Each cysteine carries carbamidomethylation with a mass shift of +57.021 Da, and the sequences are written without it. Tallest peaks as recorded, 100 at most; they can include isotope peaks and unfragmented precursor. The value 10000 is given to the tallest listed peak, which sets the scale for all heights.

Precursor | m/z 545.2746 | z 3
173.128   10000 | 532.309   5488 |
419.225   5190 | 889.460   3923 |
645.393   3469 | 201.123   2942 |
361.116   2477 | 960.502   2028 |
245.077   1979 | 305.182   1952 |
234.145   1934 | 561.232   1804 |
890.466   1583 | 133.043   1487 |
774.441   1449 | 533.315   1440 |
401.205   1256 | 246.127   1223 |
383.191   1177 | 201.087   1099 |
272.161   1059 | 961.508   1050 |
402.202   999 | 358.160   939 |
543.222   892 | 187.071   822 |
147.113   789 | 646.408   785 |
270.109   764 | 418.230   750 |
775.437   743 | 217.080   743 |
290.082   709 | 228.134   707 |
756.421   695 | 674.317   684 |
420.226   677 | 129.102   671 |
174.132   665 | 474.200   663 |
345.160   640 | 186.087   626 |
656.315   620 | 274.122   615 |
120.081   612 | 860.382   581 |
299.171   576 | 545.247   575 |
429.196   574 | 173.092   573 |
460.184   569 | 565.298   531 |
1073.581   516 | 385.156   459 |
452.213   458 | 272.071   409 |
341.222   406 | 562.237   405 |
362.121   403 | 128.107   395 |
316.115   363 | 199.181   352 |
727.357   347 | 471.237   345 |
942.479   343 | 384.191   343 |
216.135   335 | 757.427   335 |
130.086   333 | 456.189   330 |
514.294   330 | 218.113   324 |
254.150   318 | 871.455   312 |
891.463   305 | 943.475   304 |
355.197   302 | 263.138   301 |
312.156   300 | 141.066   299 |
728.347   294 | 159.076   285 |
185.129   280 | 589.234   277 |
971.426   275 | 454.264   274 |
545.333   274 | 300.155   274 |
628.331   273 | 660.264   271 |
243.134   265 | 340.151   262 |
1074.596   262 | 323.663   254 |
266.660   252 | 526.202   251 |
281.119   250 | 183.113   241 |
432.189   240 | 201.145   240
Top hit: SIAECLADELINASK, firm
Elemental formula: C68H116N18O26S
Calculated monoisotopic mass: 1632.8029 Da
Share of listed intensity explained: 86%
Bonds covered: 13 of 14
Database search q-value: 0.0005
Precursor neutral mass: 1632.802 Da
Order taken from the database: S1-I2
Peak annotations:
147.113	y1
234.145	y2
305.182	y3
419.225	y4
532.309	y5
266.660	y5++
645.393	y6
774.441	y7
889.460	y8
960.502	y9
1073.581	y10
201.123	b2
272.161	b3
401.205	b4
561.232	b5
674.317	b6
860.382	b8
129.102	y1-H2O
130.086	y1-NH3
216.135	y2-H2O
402.202	y4-NH3
514.294	y5-H2O
756.421	y7-H2O
871.455	y8-H2O
183.113	b2-H2O
254.150	b3-H2O
383.191	b4-H2O
543.222	b5-H2O
173.128	a2
141.066	internal-AS-H2O
159.076	internal-AS
173.092	internal-AE-CO
185.129	internal-IA
186.087	internal-NA
187.071	internal-AD
201.087	internal-AE
217.080	internal-DE-CO
228.134	internal-IN
243.134	internal-EL
245.077	internal-DE
246.127	internal-CL-CO
272.071	internal-EC-H2O
274.122	internal-CL
290.082	internal-EC
299.171	internal-INA
300.155	internal-LAD
316.115	internal-ADE
340.151	internal-DEL-H2O
345.160	internal-CLA
358.160	internal-DEL
361.116	internal-AEC
429.196	internal-LADE
460.184	internal-CLAD
474.200	internal-IAEC
133.043	imm(C(cam))
174.132	a2 isotope
362.121	internal-AEC isotope
384.191	b4-H2O isotope
420.226	y4 isotope
533.315	y5 isotope
562.237	b5 isotope
757.427	y7-H2O isotope
775.437	y7 isotope
890.466	y8 isotope
891.463	y8 2nd isotope
961.508	y9 isotope

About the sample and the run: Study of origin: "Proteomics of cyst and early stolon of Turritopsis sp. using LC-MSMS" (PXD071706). The sample: organism: Turritopsis sp; material: cyst; treatment: mechanical injury. Cleavage enzyme: trypsin. The mass spectrometer used was LTQ Orbitrap, with HCD as the fragmentation method.